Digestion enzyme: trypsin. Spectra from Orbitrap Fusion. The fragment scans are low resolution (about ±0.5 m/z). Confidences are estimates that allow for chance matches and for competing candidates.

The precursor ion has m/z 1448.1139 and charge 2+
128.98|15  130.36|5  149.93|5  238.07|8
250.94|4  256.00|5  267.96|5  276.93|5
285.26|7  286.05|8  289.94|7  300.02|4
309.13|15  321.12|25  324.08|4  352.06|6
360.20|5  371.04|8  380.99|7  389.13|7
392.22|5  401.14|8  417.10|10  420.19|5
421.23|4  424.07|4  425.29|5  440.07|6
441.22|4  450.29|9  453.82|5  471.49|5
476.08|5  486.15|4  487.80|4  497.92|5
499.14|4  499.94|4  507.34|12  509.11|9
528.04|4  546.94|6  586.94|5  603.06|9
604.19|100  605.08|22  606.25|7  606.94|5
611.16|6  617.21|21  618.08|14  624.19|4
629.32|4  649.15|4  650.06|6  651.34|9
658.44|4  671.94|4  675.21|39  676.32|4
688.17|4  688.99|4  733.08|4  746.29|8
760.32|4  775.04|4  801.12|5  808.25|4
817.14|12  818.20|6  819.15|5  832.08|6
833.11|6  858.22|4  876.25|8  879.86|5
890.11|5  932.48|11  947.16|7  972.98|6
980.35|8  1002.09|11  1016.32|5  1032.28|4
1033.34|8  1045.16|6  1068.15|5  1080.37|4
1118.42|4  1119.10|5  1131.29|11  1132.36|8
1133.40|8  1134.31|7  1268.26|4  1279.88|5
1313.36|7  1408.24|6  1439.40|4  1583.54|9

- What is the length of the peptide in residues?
  26 residues in total.

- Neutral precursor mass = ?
  2894.213 Da; that is (m/z − 1.00728) times 2.

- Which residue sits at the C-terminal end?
  K, lysine.

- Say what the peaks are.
  y3 +SSK = 321.12 | y4 +V = 420.19 | y5 +S = 507.34 | y6 +P = 604.19 | y7 +A = 675.21 | y8 +A = 746.29 | b5 = 617.21 | b6 +A = 688.17 | b7 +E = 817.14 | b9 +QA = 1016.32 | b10 +D = 1131.29 | y1-18 = 128.98 | y9-17 = 858.22 | y6 13C = 605.08 | y7 13C = 676.32 | b10 13C = 1132.36

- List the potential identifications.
  #1 IKMEDAEQADEEDEEEEEAAPSVSSK, confident, 99%

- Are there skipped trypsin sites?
  1 found, after K2.

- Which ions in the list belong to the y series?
  y3, y4, y5, y6, y7 and y8.

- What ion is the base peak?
  m/z 604.19, ion y6, the last 6 residues (PSVSSK), charge 1+.